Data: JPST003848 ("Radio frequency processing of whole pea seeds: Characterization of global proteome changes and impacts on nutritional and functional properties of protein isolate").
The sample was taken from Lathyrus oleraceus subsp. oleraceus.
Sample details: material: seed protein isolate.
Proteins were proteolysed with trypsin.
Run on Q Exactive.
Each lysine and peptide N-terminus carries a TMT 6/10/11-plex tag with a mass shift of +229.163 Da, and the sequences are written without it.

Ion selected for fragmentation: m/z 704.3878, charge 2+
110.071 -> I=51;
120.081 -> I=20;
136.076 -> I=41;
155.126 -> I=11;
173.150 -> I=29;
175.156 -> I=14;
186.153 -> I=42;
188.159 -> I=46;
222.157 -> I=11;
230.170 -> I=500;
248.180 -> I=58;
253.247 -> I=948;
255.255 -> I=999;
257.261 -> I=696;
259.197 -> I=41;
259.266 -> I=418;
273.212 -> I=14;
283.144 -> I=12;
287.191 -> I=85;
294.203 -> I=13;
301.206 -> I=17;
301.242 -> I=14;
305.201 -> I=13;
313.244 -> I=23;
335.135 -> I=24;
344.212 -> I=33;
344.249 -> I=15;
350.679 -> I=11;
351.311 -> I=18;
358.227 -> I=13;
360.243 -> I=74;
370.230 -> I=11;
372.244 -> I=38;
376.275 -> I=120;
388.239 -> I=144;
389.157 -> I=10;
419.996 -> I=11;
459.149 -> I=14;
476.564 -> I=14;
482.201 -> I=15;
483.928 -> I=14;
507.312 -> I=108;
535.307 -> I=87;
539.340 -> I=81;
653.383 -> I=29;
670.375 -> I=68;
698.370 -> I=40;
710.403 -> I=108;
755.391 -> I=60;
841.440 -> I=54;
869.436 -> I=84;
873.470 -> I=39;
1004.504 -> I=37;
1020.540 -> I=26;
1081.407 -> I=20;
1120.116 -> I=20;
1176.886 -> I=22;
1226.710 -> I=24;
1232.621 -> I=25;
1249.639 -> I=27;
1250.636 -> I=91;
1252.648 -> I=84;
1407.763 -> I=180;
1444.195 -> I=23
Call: GTFYGNYK
Confidence: 0.99
Elemental formula: C61[13C]8H100N12[15N]2O17; Precursor mass error: +0.7 ppm; Explained intensity: 33%; Bond coverage: 7 of 7; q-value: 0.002; Precursor neutral mass: 1406.761 Da
Marked peaks: immonium F 120.081, immonium Y 136.076, whole tag 230.170, a1 259.197, b1 287.191, a2 360.243, b2-H2O 370.230, y1 376.275, b2 388.239, a3 507.312, b3 535.307, y2 539.340, y3 653.383, a4 670.375, b4 698.370, y4 710.403, b5 755.391, a6 841.440, b6 869.436, y5 873.470, y6 1020.540, parent 1407.763